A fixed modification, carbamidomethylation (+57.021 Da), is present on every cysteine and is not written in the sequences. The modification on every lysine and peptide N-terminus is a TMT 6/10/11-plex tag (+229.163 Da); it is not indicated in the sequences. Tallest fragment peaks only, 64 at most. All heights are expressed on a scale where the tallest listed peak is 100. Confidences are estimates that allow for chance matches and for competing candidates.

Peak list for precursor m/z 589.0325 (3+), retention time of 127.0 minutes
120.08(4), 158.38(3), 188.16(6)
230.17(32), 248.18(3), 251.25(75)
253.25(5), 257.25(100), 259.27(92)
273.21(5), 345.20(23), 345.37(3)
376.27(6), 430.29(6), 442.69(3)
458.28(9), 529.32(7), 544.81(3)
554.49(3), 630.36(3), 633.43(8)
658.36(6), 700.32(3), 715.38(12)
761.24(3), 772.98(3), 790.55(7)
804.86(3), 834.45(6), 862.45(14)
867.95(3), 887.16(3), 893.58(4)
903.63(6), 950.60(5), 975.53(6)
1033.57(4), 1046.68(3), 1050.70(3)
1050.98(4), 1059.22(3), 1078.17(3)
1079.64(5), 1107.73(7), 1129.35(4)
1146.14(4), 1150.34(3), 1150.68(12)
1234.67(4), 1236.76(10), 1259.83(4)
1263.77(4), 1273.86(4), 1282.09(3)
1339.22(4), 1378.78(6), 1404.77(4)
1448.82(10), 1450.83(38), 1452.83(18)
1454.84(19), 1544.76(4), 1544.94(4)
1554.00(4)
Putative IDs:
* DIAEGFLGKK, probability 99%
PTMs: only the fixed ones | Elemental formula: C73[13C]12H140N15[15N]3O21 | Calculated monoisotopic mass: 1764.0754 Da | Error: +0.1 ppm | Residues the ladder does not order: G8-K9
Interpreted peaks: 230.17 whole tag, 345.20 b1, 862.45 b6, 715.38 b5, 1236.76 y7, 458.28 b2, 529.32 b3, 1107.73 y6, 790.55 y3, 430.29 a2, 376.27 y1, 975.53 b7, 658.36 b4, 903.63 y4, 834.45 a6, 120.08 imm(F), 1050.70 y5, 630.36 a4

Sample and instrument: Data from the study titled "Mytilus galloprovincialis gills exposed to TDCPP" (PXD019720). Taxonomy: Mytilus galloprovincialis. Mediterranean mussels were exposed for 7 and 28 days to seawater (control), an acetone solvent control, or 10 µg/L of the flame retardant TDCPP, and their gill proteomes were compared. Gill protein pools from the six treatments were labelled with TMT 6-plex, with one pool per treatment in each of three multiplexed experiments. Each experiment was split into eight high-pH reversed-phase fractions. Sample details: run type: fraction series; material: gills; mixed conditions: control, solvent control (acetone) and TDCPP 10 µg/L at 7 and 28 days; extract: high pH reversed-phase peptide fraction; fraction: fraction 6. Digestion of the proteins employed trypsin. Instrument: LTQ Orbitrap Elite.